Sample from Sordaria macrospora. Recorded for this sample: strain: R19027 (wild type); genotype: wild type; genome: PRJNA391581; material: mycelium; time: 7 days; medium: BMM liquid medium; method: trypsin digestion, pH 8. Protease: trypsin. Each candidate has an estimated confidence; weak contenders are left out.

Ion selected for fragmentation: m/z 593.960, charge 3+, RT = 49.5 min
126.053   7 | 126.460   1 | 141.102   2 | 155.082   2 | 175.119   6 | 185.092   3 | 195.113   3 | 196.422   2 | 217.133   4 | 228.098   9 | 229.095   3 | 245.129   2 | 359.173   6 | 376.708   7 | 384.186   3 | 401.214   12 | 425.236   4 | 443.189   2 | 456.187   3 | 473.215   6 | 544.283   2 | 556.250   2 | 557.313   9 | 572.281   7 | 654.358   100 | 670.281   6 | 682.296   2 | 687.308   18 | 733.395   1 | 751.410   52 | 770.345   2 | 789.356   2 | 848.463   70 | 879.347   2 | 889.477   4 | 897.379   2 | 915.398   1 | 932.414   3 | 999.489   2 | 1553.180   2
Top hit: GSTPFNNVDPPPGVPER (0.90)
Formula: C78H118N22O26 | Monoisotopic mass: 1778.8588 Da | Matched intensity: 82% | Cleavages seen: 5 of 16 | Protein: 7alpha-cephem-methoxylase P8 chain (SMACR_02342, A0A8S8ZXA4) | Organism: Sordaria macrospora | Neutral mass: 1778.858 Da
What each peak is: 155.082 -> int PG | 175.119 -> y1 | 195.113 -> int PP | 217.133 -> int PF-CO | 228.098 -> b3-H2O | 229.095 -> int NN | 245.129 -> int PF | 359.173 -> int PFN | 384.186 -> y3-NH3 | 401.214 -> y3 | 443.189 -> int NNVD | 473.215 -> int PFNN | 572.281 -> int PFNNV | 654.358 -> y6 | 687.308 -> int PFNNVD | 733.395 -> y7-H2O | 751.410 -> y7 | 848.463 -> y8 | 932.414 -> b9